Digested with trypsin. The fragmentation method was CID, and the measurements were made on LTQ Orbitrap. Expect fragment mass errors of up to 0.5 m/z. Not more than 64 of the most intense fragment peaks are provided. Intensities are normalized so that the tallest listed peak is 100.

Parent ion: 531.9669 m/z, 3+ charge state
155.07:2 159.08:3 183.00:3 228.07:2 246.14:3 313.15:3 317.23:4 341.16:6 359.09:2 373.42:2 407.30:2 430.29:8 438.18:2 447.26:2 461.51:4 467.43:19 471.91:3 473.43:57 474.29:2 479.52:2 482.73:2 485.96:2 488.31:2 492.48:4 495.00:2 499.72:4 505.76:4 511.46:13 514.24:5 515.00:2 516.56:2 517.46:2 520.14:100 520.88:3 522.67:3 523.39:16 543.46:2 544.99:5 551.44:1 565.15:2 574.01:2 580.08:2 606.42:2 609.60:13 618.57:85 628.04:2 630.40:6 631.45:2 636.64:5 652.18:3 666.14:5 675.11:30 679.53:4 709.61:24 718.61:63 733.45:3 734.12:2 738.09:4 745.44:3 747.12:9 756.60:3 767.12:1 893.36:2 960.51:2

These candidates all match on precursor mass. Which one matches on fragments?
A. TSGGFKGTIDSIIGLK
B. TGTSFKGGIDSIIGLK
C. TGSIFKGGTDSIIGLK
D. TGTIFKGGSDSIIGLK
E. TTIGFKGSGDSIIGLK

TGSIFKGGTDSIIGLK, choice C. Matching b and y ions: 11 for A, 11 for B, 16 for C, 12 for D and 11 for E.

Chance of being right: 0.99
Peak annotations:
y_3	317.23
y_4	430.29
y_5	543.46
y_6	630.40
y_7	745.44
y_10	960.51
y_11 2+	544.99
y_12 2+	618.57
y_13 2+	675.11
y_14 2+	718.61
y_15 2+	747.12
b_2	159.08
b_3	246.14
b_4	359.09
y_12-H2O 2+	609.60
y_14-H2O 2+	709.61
b_3-H2O	228.07
b_4-H2O	341.16
y_14-H2O 3+ or b_10-H2O 2+	473.43
y_6 isotope	631.45